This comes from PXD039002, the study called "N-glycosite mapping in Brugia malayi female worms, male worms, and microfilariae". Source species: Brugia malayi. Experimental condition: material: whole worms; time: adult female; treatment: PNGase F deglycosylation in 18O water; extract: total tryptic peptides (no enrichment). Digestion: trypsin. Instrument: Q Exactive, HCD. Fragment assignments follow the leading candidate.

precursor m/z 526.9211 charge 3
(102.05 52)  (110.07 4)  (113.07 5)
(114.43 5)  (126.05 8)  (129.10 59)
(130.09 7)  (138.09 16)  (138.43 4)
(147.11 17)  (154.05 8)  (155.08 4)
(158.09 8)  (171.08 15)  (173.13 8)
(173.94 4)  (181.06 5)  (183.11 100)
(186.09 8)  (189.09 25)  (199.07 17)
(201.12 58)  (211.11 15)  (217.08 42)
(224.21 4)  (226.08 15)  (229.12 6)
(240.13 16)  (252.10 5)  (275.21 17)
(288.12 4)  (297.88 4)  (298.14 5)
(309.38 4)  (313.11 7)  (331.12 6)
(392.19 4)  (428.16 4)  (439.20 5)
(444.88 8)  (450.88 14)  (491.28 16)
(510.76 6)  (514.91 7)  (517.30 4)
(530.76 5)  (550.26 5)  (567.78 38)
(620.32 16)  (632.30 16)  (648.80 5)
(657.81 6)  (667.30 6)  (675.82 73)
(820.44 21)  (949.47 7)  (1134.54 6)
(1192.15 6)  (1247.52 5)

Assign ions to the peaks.
147.11 [y1 +K] | 275.21 [y2 +K] | 491.28 [y4 +SE] | 620.32 [y5 +E] | 820.44 [y7 +SL] | 949.47 [y8 +E] | 510.76 [y9 2+ +A] | 567.78 [y10 2+ +N] | 632.30 [y11 2+ +E] | 675.82 [y12 2+ +S] | 450.88 [y12 3+] | 229.12 [b2 +EV] | 129.10 [y1-H2O] | 130.09 [y1-NH3] | 667.30 [y12-NH3 2+] | 211.11 [b2-H2O] | 298.14 [b3-H2O] | 102.05 [a1] | 201.12 [a2] | 158.09 [internal NA-CO] | 186.09 [internal NA] | 189.09 [internal SE-CO] | 199.07 [internal SE-H2O] | 217.08 [internal SE] | 288.12 [internal AES] | 313.11 [internal SEN-H2O] | 331.12 [internal SEN]

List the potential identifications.
  EVSENAESLESEKK: secure